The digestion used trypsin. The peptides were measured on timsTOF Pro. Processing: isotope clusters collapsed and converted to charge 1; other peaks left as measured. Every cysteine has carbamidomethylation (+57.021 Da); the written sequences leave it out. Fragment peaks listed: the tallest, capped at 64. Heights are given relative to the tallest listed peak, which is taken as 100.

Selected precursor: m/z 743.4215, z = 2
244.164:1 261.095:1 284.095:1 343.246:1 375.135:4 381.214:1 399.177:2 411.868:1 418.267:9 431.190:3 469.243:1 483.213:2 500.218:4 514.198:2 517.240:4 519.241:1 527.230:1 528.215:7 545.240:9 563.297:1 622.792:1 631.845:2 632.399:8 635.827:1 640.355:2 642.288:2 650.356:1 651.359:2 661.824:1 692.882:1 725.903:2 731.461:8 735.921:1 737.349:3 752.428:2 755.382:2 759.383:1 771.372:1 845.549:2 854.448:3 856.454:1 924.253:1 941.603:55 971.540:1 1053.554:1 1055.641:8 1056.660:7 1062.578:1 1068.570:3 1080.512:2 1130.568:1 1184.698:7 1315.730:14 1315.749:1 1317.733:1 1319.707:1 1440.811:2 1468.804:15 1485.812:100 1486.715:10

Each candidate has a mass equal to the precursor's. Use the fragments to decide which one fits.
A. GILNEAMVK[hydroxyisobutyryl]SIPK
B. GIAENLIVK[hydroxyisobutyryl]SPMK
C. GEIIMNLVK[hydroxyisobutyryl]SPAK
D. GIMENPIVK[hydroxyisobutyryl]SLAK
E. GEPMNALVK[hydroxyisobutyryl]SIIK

Option D, GIMENPIVK[hydroxyisobutyryl]SLAK.

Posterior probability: 0.90
Fragment matches: 375.135: internal-MEN, 418.267: y4, 431.190: b4, 527.230: b5-H2O, 528.215: b5-NH3, 545.240: b5, 632.399: y5, 642.288: b6, 731.461: y6, 755.382: b7, 854.448: b8, 941.603: y8, 1055.641: y9, 1068.570: b9, 1184.698: y10, 1315.730: y11